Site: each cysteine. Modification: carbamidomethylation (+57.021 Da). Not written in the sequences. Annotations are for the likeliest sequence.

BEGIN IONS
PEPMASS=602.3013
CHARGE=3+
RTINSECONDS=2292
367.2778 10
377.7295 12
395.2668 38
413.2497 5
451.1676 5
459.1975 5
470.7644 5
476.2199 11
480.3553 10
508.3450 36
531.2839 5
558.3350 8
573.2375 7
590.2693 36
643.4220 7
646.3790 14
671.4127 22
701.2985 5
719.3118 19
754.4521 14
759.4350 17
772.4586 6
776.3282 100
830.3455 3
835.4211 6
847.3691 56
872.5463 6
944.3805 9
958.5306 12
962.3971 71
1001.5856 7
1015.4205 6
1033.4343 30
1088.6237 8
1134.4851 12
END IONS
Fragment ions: 395.2668 b4, 459.1975 y3-17, 476.2199 y3, 480.3553 a5, 508.3450 b5, 573.2375 y4-17, 590.2693 y4, 643.4220 a6, 671.4127 b6, 701.2985 y5-18, 719.3118 y5, 754.4521 b7-18, 772.4586 b7, 776.3282 y6, 830.3455 y7-17, 847.3691 y7, 944.3805 y8-18, 958.5306 b9, 962.3971 y8, 1015.4205 y9-18, 1033.4343 y9, 1134.4851 y10
Proposed sequence: PAILLYTADAGENWDR, probability 99%
Modified residues: none
Molecular formula: C81H121N21O26
Calculated monoisotopic mass: 1803.8792 Da
Bonds covered: 10 of 15
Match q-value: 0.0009
Precursor neutral mass: 1803.882 Da

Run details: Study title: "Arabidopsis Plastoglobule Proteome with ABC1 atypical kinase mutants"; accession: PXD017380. The sample was prepared from Arabidopsis thaliana. Recorded for this sample: strain: Col-0; time: 2.5 weeks growth; medium: soil, 16 hour photoperiod. The protein sample was treated with trypsin for digestion. Acquisition was done on Q Exactive.